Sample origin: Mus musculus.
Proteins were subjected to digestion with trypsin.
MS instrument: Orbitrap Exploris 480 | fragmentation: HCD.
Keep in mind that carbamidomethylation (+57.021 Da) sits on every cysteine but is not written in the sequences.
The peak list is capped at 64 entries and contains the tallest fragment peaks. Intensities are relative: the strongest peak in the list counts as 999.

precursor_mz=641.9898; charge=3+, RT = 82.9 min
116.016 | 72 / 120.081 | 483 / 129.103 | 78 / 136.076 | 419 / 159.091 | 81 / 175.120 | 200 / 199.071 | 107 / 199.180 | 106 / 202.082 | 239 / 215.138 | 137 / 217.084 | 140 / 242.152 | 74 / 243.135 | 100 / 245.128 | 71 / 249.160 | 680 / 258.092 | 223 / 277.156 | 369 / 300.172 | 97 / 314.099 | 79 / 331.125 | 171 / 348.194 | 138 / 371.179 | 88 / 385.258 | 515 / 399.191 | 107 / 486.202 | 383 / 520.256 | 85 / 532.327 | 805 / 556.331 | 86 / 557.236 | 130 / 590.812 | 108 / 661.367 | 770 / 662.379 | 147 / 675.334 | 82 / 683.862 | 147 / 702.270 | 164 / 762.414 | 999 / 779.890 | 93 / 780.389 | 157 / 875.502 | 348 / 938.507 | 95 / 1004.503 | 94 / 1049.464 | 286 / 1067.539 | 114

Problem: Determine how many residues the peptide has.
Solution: 16 residues.

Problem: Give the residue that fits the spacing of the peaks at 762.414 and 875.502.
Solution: Taking the difference yields 113.088, in agreement with leucine or isoleucine (L/I), residue mass 113.084.

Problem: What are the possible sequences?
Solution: YIAPCLDSELTEFPLR
Certainty: secure

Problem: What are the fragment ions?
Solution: 120.081 [immonium F]; 136.076 [immonium Y]; 175.120 [y1]; 199.071 [internal SE-H2O]; 215.138 [internal LT]; 217.084 [internal SE]; 243.135 [internal EL]; 245.128 [internal FP]; 249.160 [a2]; 258.092 [internal PC]; 277.156 [b2]; 348.194 [b3]; 371.179 [internal PCL]; 385.258 [y3]; 486.202 [internal PCLD]; 532.327 [y4]; 661.367 [y5]; 762.414 [y6]; 779.890 [y13-H2O²⁺]; 780.389 [y13-H2O²⁺ iso1]; 875.502 [y7]; 1049.464 [b9]

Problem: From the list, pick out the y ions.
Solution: y1, y3, y4, y5, y6 and y7.

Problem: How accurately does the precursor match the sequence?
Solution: The error is +1.4 ppm relative to the theoretical m/z of 641.9889.

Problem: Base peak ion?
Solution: m/z 762.414 is due to y6, that is, the last 6 residues (TEFPLR), charge 1+.

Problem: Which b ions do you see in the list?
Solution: b2, b3 and b9.